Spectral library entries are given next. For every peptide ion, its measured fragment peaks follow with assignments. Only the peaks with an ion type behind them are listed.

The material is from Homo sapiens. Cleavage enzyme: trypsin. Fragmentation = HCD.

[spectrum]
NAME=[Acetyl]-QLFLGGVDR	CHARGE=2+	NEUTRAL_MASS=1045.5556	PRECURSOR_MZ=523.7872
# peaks
120.081 ... 45 <Imm-F>
143.082 ... 18 <a1>
158.092 ... 4 <y1-NH3>
171.077 ... 3 <b1>
175.119 ... 41 <y1>
233.165 ... 11 <int LF-CO>
256.166 ... 47 <a2>
261.160 ... 5 <int LF>
266.150 ... 13 <b2-H2O>
267.134 ... 17 <b2-NH3>
273.119 ... 13 <y2-NH3>
284.161 ... 25 <b2>
290.146 ... 4 <y2>
329.146 ... 5 <int GGVD>
403.234 ... 5 <a3>
414.202 ... 4 <b3-NH3>
431.229 ... 5 <b3>
446.236 ... 14 <y4>
486.230 ... 8 <y5-NH3>
503.257 ... 100 <y5>
514.779 ... 12 <precursor-H2O 2+>
599.314 ... 3 <y6-NH3>
616.341 ... 79 <y6>
746.383 ... 4 <y7-NH3>
763.410 ... 94 <y7>
876.494 ... 11 <y8>
Conf.: 0.99

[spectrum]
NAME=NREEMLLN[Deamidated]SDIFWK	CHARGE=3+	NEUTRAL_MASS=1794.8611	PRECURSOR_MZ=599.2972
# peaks
104.054 ... 12 <Imm-M>
120.081 ... 100 <Imm-F>
129.103 ... 17 <y1-H2O>
130.087 ... 10 <y1-NH3>
147.113 ... 19 <y1>
159.092 ... 16 <Imm-W>
201.124 ... 9 <int LN[Deamidated]-CO>
229.119 ... 10 <int LN[Deamidated]>
318.094 ... 9 <int N[Deamidated]SD>
333.193 ... 18 <y2>
431.179 ... 7 <int LN[Deamidated]SD>
480.263 ... 15 <y3>
529.238 ... 35 <b4>
593.346 ... 8 <y4>
632.282 ... 7 <a5>
660.279 ... 55 <b5>
708.376 ... 6 <y5>
745.369 ... 23 <a6>
756.335 ... 8 <b6-NH3>
773.364 ... 55 <b6>
795.411 ... 8 <y6>
910.433 ... 38 <y7>
1023.519 ... 11 <y8>
Conf.: 0.99

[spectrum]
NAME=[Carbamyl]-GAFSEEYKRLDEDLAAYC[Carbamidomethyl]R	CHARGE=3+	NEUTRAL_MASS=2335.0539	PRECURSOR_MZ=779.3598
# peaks
120.081 ... 79 <Imm-F>
136.076 ... 12 <Imm-Y>
144.077 ... 9 <a2>
172.072 ... 29 <b2>
175.119 ... 16 <y1>
207.113 ... 7 <int FS-CO>
217.082 ... 7 <int SE>
235.108 ... 8 <int FS>
291.145 ... 11 <a3>
318.123 ... 12 <y2-NH3>
319.140 ... 18 <b3>
346.125 ... 9 <int SEE>
388.161 ... 8 <b4-H2O>
406.172 ... 7 <b4>
481.187 ... 7 <y3-NH3>
498.213 ... 12 <y3>
569.249 ... 25 <y4>
640.286 ... 35 <y5>
673.314 ... 7 <y16 3+>
691.331 ... 15 <y11 2+>
722.339 ... 6 <y17 3+>
753.371 ... 38 <y6>
836.909 ... 34 <y13 2+>
868.399 ... 15 <y7>
901.430 ... 37 <y14 2+>
956.948 ... 11 <y15-H2O 2+>
965.951 ... 41 <y15 2+>
997.444 ... 20 <y8>
1000.468 ... 8 <y16-H2O 2+>
1000.967 ... 14 <y16-H2O 2+ M+1>
1009.468 ... 100 <y16 2+>
1083.003 ... 28 <y17 2+>
1112.465 ... 11 <y9>
1225.552 ... 9 <y10>
Conf.: 0.99

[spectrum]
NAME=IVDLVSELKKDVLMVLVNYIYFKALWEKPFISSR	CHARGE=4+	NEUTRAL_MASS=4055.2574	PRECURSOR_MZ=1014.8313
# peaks
185.166 ... 41 <a2>
213.161 ... 32 <b2>
328.189 ... 97 <b3>
349.186 ... 13 <y3>
413.279 ... 22 <a4>
427.256 ... 19 <int VDLV>
441.272 ... 48 <b4>
540.343 ... 23 <b5>
706.392 ... 74 <y6>
792.454 ... 17 <b14 2+>
804.953 ... 19 <y13 2+>
834.493 ... 30 <y7>
842.001 ... 24 <b15 2+>
886.486 ... 25 <y14 2+>
898.535 ... 29 <b16 2+>
943.026 ... 35 <y15 2+>
963.532 ... 25 <y8>
1024.567 ... 35 <y16 2+>
1081.586 ... 100 <y17 2+>
1131.117 ... 98 <y18 2+>
1149.612 ... 39 <y9>
1187.665 ... 75 <y19 2+>
1206.021 ... 14 <y30 3+>
1237.197 ... 47 <y20 2+>
1262.705 ... 24 <y10>
1282.054 ... 27 <y32 3+>
1333.734 ... 32 <y11>
1359.262 ... 17 <y22 2+>
Conf.: 0.99

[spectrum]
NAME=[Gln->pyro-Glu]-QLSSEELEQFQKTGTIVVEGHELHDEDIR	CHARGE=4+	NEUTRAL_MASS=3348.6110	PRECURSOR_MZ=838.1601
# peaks
175.118 ... 9 <y1>
197.128 ... 21 <a2>
199.071 ... 19 <int SE-H2O>
217.082 ... 12 <int SE>
225.123 ... 13 <b2>
259.092 ... 11 <int EE>
288.203 ... 100 <y2>
312.155 ... 9 <b3>
346.124 ... 12 <int SEE>
371.191 ... 8 <int LEQ>
381.176 ... 11 <b4-H2O>
510.218 ... 13 <b5-H2O>
528.230 ... 8 <b5>
532.273 ... 11 <y4>
610.788 ... 10 <y10 2+>
647.300 ... 9 <y5>
657.270 ... 11 <b6>
666.303 ... 8 <y11-H2O 2+>
675.306 ... 10 <y11 2+>
683.352 ... 9 <y18 3+>
724.840 ... 16 <y12 2+>
774.372 ... 17 <y13 2+>
784.356 ... 15 <y6>
830.920 ... 10 <y14 2+>
897.443 ... 18 <y7>
960.473 ... 19 <y17 2+>
1026.484 ... 14 <y8>
1220.564 ... 12 <y10>
1349.600 ... 13 <y11>
1448.686 ... 10 <y12>
Conf.: 0.99